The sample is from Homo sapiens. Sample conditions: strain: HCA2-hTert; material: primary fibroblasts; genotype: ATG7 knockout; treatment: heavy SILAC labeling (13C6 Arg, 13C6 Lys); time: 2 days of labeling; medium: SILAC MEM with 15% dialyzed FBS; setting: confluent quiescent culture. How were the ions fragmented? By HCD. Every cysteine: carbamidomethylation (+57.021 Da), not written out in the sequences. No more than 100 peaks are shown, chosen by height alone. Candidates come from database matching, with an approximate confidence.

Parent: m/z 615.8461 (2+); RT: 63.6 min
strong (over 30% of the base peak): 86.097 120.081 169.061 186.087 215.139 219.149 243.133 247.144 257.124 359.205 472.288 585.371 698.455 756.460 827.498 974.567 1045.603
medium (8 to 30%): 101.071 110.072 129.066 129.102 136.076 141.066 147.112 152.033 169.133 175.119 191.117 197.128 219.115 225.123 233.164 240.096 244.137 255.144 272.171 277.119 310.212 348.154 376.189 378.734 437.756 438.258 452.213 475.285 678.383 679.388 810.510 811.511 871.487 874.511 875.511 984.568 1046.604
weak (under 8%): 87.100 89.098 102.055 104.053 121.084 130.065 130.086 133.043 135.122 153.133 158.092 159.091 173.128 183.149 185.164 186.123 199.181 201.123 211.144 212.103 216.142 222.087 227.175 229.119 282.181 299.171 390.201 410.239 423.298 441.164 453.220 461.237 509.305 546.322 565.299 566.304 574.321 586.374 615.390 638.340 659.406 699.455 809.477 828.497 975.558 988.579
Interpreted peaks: 175.119 -> y(1) +R; 272.171 -> y(2) +P; 359.205 -> y(3) +S; 472.288 -> y(4) +L; 585.371 -> y(5) +I; 698.455 -> y(6) +L; 827.498 -> y(7) +E; 974.567 -> y(8) +F; 1045.603 -> y(9) +A; 186.087 -> b(2) +GQ; 257.124 -> b(3) +A; 255.144 -> y(2)-NH3; 169.061 -> b(2)-NH3; 240.096 -> b(3)-NH3; 158.092 -> a(2); 173.128 -> internal LS-CO; 199.181 -> internal LI-CO; 201.123 -> internal LS; 215.139 -> internal EL-CO; 225.123 -> internal EL-H2O; 227.175 -> internal LI; 243.133 -> internal EL; 277.119 -> internal FE; 348.154 -> internal AFE; 390.201 -> internal FEL; 461.237 -> internal AFEL; 86.097 -> immonium L/I; 101.071 -> immonium Q; 102.055 -> immonium E; 120.081 -> immonium F; 87.100 -> immonium L/I iso1; 121.084 -> immonium F iso1; 216.142 -> internal EL-CO iso1; 244.137 -> internal EL iso1; 586.374 -> y(5) iso1; 699.455 -> y(6) iso1; 828.497 -> y(7) iso1; 1046.604 -> y(9) iso1
Peptide: GQAFELILSPR
Estimated confidence: high
Chemical formula: C56H91N15O16 | Theoretical neutral mass: 1229.6768 Da | Precursor error: +0.7 ppm | Bonds covered: 9 of 10 | Source protein: Stathmin (STMN1, P16949) | Observed mass: 1229.678 Da | Order not shown by the fragments: G1-Q2